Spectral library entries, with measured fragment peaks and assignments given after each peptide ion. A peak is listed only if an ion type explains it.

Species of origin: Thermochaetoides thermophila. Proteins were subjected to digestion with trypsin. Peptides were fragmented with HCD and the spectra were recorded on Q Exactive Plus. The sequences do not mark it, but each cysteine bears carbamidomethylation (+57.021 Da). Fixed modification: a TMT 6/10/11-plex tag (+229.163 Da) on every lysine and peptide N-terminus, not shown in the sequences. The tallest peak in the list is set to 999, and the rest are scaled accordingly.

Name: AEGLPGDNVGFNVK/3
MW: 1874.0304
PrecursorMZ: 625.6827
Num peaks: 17
120.080 172 Imm-F
230.170 234 whole tag
270.108 119 int PGD
376.275 704 y1
384.150 215 int PGDN
475.343 226 y2
487.270 135 b3
572.360 209 y3-NH3
589.386 338 y3
600.354 999 b4
736.455 143 y4
754.427 55 b6
776.451 92 y5-NH3
793.476 547 y5
869.456 221 b7
983.498 412 b8
1139.581 66 b10
Assignment confidence: 99%

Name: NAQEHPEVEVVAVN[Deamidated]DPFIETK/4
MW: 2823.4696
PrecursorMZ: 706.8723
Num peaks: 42
110.071 32 Imm-H
120.080 59 Imm-F
143.117 32 int VA-CO
171.112 37 int VA
185.092 37 int DP-CO
213.087 27 int DP
215.139 31 int IE-CO
217.133 208 int PF-CO
230.170 112 whole tag
243.133 37 int IE
245.128 130 int PF
286.139 30 int AVN[Deamidated]
326.171 34 int PEV
330.128 66 int VN[Deamidated]D
358.211 32 int PFI
360.155 28 int DPF
376.275 333 y1
401.165 53 int AVN[Deamidated]D
455.212 42 int PEVE
477.322 553 y2
482.288 94 y6++
518.255 155 b7++
567.790 160 b8++
588.354 150 y3-H2O
606.365 963 y3
632.311 727 b9++
672.350 78 b4
681.845 999 b10++
701.440 67 y4-H2O
719.449 512 y4
731.379 799 b11++
766.898 699 b12++
781.412 33 a5
809.409 304 b5
816.432 80 b13++
866.517 161 y5
873.946 130 b14++
922.451 30 b15-H2O++
931.459 642 b15++
963.571 120 y6
1035.503 31 b7
1053.515 35 b17++
Assignment confidence: 98%

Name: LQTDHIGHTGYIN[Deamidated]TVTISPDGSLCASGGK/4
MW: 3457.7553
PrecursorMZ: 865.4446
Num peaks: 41
133.043 77 Imm-C(cam)
204.079 57 int CA-CO
213.087 87 int PD
230.170 126 whole tag
232.075 52 int CA
270.108 112 int PDG
300.118 47 int SPD
357.139 128 int SPDG
376.274 143 y1
433.296 245 y2
490.317 650 y3
566.308 52 b8++
577.349 999 y4
594.638 74 b14+++
639.320 162 y11++
645.341 108 b10++
648.386 684 y5
687.386 190 b4
726.874 338 b11++
783.416 422 b12++
808.417 732 y6
824.447 125 b5
831.924 62 b13-H2O++
840.930 548 b13++
882.448 238 b14-H2O++
891.453 311 b14++
921.501 136 y7
931.982 154 b15-H2O++
937.530 106 b6
940.987 292 b15++
982.506 606 b16-H2O++
991.511 255 b16++
994.558 56 b7
1039.047 177 b17-H2O++
1048.053 188 b17++
1065.553 75 y9
1082.563 301 b18-H2O++
1091.569 219 b18++
1131.609 69 b8
1277.634 189 y11
1364.669 54 y12
Assignment confidence: 99%